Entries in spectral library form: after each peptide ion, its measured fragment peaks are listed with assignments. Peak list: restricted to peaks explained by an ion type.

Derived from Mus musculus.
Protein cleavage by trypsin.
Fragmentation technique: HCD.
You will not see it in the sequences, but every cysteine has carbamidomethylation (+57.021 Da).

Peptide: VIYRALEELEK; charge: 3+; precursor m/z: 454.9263
MZ=101.1080|INT=4.2 "imm K"
MZ=102.0555|INT=42.3 "imm E"
MZ=129.1026|INT=91.5 "y1-18"
MZ=130.0866|INT=63.9 "y1-17"
MZ=136.0759|INT=32.4 "imm Y"
MZ=147.1130|INT=84.1 "y1"
MZ=185.1652|INT=100.0 "a2"
MZ=213.1599|INT=12.8 "b2"
MZ=258.1452|INT=51.3 "y2-18"
MZ=276.1557|INT=24.2 "y2"
MZ=372.1765|INT=4.7 "internal-LEE"
MZ=389.2386|INT=9.5 "y3"
MZ=433.2556|INT=6.1 "internal-IYR"
MZ=504.2930|INT=11.1 "internal-IYRA"
MZ=518.2830|INT=4.9 "y4"
MZ=575.8098|INT=39.7 "y9(2+)"
MZ=632.3521|INT=17.0 "y10(2+)"
MZ=831.4472|INT=7.1 "y7"
Probability correct: 0.99